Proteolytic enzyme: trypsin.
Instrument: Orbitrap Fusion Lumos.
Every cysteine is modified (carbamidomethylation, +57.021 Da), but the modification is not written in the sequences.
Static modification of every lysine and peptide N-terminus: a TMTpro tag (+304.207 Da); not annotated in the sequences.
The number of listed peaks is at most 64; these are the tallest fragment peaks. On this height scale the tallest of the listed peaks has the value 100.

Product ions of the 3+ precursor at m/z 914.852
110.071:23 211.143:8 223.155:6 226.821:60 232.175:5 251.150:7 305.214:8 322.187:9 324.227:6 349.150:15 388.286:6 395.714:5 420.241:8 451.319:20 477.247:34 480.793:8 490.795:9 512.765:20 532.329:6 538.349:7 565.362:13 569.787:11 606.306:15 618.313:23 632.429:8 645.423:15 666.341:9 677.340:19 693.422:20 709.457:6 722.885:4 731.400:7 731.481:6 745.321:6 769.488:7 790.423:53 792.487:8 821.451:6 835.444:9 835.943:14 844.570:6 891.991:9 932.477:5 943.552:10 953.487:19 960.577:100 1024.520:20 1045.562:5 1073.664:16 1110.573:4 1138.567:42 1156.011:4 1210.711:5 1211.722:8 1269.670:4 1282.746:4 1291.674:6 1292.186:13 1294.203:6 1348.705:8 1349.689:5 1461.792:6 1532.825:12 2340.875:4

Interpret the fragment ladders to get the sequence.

The 3+ precursor at m/z 914.852 corresponds to a neutral mass of 2741.534 Da.

y ladder from the C-terminus, baseline water + proton = 19.018:
y1 451.319: +432.301 = K(+304.21)
y2 565.362: +114.043 = N
y3 693.422: +128.060 = Q
y4 792.487: +99.065 = V
y6 960.577: +168.090 = a mass that would fit A + P
y7 1073.664: +113.087 = L/I
y8 1210.711: +137.047 = H
Subtracting the last y ion from MH+: 1531.83 = a stretch of undetermined residues

b series | from N-terminus | start H+ (1.007):
b1 420.241: +419.234 = D with the terminal +304.21
b? 606.306: +186.065 = a mass that would fit W, or A + D, or E + G
b? 677.340: +71.034 = A
b? 790.423: +113.083 = L/I
b? 953.487: +163.064 = Y
b? 1024.520: +71.033 = A
b? 1138.567: +114.047 = N
b? 1348.705: +210.138 = a mass that would fit L/I + P
b? 1461.792: +113.087 = L/I
b? 1532.825: +71.033 = A

Partial sequence: D[gap 186.065]ALYAN[gap 210.138]LAHL[gap 168.090]VQNK. Leu and Ile weigh the same, so both are written L.

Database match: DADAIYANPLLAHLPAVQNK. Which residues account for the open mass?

186.065 Da is AD, whose residues add up to 186.064.
210.138 Da is PL, whose residues add up to 210.137.
168.090 Da is PA, whose residues add up to 168.090.
Peptide mass: 2741.536 Da (calculated).

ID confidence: 99%
Fragment assignments: 960.577 -> y6, 790.423 -> b5, 1138.567 -> b8, 110.071 -> immonium H, 451.319 -> y1, 1024.520 -> b7, 693.422 -> y3, 953.487 -> b6, 677.340 -> b4, 1073.664 -> y7, 349.150 -> internal YAN, 606.306 -> b3, 835.943 -> b13 2+ isotope, 565.362 -> y2, 1532.825 -> b12, 943.552 -> y6-NH3, 835.444 -> b13 2+, 322.187 -> internal LAH, 891.991 -> b14 2+, 480.793 -> y6 2+, 792.487 -> y4, 1348.705 -> b10, 211.143 -> internal PL, 305.214 -> cleaved tag, 420.241 -> b1, 251.150 -> internal HL, 1461.792 -> b11, 223.155 -> internal HL-CO, 324.227 -> internal PLL, 1210.711 -> y8, 1110.573 -> a8